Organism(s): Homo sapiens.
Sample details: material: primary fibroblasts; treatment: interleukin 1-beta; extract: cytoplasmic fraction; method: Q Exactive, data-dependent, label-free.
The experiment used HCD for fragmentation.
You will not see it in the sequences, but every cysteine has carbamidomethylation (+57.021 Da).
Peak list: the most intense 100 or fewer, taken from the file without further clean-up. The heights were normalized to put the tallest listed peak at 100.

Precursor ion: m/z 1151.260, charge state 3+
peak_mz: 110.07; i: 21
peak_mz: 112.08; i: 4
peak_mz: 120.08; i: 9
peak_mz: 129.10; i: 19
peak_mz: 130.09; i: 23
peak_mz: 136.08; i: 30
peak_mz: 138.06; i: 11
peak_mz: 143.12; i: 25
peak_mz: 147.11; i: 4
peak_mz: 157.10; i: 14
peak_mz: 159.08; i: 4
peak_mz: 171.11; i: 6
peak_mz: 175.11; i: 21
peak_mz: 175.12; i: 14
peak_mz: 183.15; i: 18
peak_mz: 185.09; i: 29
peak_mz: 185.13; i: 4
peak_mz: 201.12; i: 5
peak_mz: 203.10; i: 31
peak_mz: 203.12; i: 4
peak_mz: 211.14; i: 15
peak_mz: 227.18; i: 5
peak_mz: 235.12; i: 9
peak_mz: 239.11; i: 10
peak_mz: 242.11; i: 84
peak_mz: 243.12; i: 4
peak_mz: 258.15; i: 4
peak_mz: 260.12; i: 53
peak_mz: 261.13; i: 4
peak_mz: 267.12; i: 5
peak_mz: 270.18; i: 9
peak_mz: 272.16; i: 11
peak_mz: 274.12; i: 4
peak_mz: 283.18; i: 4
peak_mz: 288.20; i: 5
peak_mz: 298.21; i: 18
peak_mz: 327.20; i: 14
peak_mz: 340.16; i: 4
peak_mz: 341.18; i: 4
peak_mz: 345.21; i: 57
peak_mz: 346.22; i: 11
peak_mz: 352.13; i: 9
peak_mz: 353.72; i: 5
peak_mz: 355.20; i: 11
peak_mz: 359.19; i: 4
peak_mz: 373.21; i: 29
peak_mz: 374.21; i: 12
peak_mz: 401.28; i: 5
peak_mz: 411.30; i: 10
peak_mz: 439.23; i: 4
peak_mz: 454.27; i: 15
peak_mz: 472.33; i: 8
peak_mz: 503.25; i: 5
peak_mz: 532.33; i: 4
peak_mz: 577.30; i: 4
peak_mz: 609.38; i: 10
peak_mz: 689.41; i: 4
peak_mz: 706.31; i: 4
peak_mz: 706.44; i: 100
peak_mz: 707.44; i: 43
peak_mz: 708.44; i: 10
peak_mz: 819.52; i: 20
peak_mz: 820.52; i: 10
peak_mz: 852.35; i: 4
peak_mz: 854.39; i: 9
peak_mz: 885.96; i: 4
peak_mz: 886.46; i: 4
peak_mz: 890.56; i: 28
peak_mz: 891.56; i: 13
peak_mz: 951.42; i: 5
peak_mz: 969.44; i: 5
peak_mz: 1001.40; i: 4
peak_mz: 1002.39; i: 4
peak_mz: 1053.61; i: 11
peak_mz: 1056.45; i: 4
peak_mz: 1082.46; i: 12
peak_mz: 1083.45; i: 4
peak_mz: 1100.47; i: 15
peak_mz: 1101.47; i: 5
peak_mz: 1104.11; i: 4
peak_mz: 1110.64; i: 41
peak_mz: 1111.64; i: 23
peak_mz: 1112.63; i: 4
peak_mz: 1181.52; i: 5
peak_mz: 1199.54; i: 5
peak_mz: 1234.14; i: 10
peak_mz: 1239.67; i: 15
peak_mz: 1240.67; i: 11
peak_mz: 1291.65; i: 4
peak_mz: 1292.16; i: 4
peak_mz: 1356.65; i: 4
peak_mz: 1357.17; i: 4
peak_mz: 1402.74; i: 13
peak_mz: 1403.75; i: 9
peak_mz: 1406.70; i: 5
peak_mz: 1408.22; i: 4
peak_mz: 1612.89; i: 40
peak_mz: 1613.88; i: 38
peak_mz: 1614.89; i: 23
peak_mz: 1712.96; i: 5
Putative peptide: (carb)-GRTTGIVMDSGDGVTHIVPIYEGYALPHAILR
Reliability: 90%
Alternatives: none close
Cleavages seen: 13 of 31; From protein: Beta-actin-like protein 2 (ACTBL2, Q562R1); Location: 147-178; Organism: Homo sapiens; Observed mass: 3450.758 Da
Fragment assignments: 110.07 imm. H; 136.08 imm. Y; 175.12 y(1); 242.11 int TTG-H2O; 243.12 int TTG-H2O isotope; 258.15 int GVT; 260.12 int TTG; 261.13 int TTG isotope; 270.18 int GIV; 272.16 int TGI; 288.20 y(2); 298.21 int AIL; 345.21 y(6)-NH3++; 353.72 y(6)++; 373.21 int TTGI; 374.21 int PIY; 401.28 y(3); 472.33 y(4); 503.25 int PIYE; 532.33 int PHAIL; 609.38 y(5); 689.41 y(6)-NH3; 706.44 y(6); 707.44 y(6) isotope; 708.44 y(6) 2nd isotope; 819.52 y(7); 820.52 y(7) isotope; 890.56 y(8); 891.56 y(8) isotope; 1053.61 y(9); 1110.64 y(10); 1111.64 y(10) isotope; 1112.63 y(10) 2nd isotope; 1239.67 y(11); 1240.67 y(11) isotope; 1402.74 y(12); 1403.75 y(12) isotope; 1612.89 y(14); 1613.88 y(14) isotope; 1614.89 y(14) 2nd isotope